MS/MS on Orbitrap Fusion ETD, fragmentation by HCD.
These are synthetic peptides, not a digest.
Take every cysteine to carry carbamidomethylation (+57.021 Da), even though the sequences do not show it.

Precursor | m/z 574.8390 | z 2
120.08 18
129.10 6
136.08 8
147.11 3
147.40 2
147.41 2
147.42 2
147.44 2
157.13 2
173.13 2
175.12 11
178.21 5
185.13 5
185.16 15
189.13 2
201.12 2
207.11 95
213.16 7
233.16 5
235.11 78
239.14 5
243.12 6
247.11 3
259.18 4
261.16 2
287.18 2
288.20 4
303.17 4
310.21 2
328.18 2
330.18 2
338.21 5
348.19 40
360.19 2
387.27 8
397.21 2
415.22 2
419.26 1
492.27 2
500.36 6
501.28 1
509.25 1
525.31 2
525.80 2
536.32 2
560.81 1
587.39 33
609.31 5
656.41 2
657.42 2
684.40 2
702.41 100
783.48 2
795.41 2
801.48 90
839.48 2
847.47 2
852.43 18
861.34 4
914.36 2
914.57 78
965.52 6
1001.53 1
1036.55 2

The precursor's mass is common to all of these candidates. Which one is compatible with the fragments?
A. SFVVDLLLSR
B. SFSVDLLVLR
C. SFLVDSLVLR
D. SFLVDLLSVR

Choose C, SFLVDSLVLR.

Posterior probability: 99%
Peak identities: 175.12: y1, 288.20: y2, 387.27: y3, 500.36: y4, 587.39: y5, 702.41: y6, 801.48: y7, 914.57: y8, 235.11: b2, 348.19: b3, 684.40: y6-18, 783.48: y7-18, 330.18: b3-18, 207.11: a2, 173.13: int(SL-28), 185.16: int(LV-28), 201.12: int(SL), 213.16: int(LV), 233.16: int(FL-28), 261.16: int(FL), 328.18: int(LVD), 415.22: int(LVDS), 120.08: Imm-F